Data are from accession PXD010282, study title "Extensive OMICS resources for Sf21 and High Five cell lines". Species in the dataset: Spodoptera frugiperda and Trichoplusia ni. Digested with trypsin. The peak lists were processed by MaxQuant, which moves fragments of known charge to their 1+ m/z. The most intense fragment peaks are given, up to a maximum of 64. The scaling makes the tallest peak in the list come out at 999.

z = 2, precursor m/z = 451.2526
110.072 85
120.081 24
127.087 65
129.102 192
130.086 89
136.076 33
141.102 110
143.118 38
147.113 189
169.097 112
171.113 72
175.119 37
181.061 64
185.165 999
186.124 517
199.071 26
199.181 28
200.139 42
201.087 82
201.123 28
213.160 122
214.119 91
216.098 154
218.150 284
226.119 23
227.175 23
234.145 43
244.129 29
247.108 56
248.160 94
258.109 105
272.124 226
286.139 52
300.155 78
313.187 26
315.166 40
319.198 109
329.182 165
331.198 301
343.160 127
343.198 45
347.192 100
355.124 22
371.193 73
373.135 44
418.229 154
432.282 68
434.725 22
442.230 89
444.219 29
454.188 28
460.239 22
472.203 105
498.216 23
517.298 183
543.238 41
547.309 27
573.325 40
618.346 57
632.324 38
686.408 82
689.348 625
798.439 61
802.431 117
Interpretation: VIGDVAEAK 99%
PTMs: none
Chemical formula: C39H68N10O14
Protein match: Serine/threonine-protein phosphatase 2A activator (LOC118262483, A0A9R0EF00)
Protein's organism: Spodoptera frugiperda
Precursor neutral mass: 900.491 Da
Peak identities:
y1-H2O: 129.102
y1-NH3: 130.086
int. IG-CO: 143.118
y1: 147.113
int. IG: 171.113
a2: 185.165
y2-H2O: 200.139
int. AE: 201.087
y2-NH3: 201.123
b2: 213.160
y2: 218.150
int. GDV: 272.124
int. IGD: 286.139
int. VAE: 300.155
y3-H2O: 329.182
int. GDVA: 343.160
y3: 347.192
int. VAEA: 371.193
y4: 418.229
y5: 517.298
y6: 632.324
y7: 689.348
y8: 802.431